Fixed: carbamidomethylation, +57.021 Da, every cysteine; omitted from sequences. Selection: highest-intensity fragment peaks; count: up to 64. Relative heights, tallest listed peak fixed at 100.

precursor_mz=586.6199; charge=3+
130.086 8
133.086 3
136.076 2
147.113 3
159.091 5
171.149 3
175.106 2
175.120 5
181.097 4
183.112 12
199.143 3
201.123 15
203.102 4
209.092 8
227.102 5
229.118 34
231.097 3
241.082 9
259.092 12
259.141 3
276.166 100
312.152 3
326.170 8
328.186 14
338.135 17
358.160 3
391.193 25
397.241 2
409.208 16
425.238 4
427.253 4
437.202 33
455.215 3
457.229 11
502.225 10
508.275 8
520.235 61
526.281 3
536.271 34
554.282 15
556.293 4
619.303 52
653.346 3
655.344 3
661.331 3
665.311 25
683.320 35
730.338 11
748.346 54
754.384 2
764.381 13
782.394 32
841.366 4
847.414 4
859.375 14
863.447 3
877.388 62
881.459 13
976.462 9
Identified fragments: {"175.120": "y1", "276.166": "y2", "391.193": "y3", "520.235": "y4", "619.303": "y5", "748.346": "y6", "877.388": "y7", "976.462": "y8", "227.102": "b2", "455.215": "b4", "554.282": "b5", "683.320": "b6", "782.394": "b7", "881.459": "b8", "259.141": "y2-NH3", "502.225": "y4-H2O", "730.338": "y6-H2O", "859.375": "y7-H2O", "209.092": "b2-H2O", "338.135": "b3-H2O", "437.202": "b4-H2O", "536.271": "b5-H2O", "665.311": "b6-H2O", "764.381": "b7-H2O", "863.447": "b8-H2O", "171.149": "VV-CO internal", "199.143": "VV internal", "201.123": "EV-CO internal", "229.118": "EV internal", "231.097": "EE-CO internal", "241.082": "EE-H2O internal", "259.092": "EE internal", "326.170": "PEV internal", "328.186": "EVV internal", "358.160": "VEE internal", "425.238": "PEVV internal", "427.253": "VVEV internal", "457.229": "EVVE internal", "653.346": "PEVVEV internal"}
Matches:
1. EPEVVEVVEEVEDTR - very strong, 99%
Monoisotopic mass: 1756.8367 Da
Precursor error: +0.7 ppm
Share of listed intensity explained: 89%
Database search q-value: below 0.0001
Protein match: Translocation protein SEC62 (NEZAVI_LOCUS7002, A0A9P0MNN4)
Species: Nezara viridula

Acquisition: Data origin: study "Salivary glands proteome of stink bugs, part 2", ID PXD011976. Species: Nezara viridula. The sample: material: salivary glands; sex and stage: mature female; extract: soluble protein extract, trypsin digest. The digestion used trypsin. Acquisition instrument: Q Exactive Plus.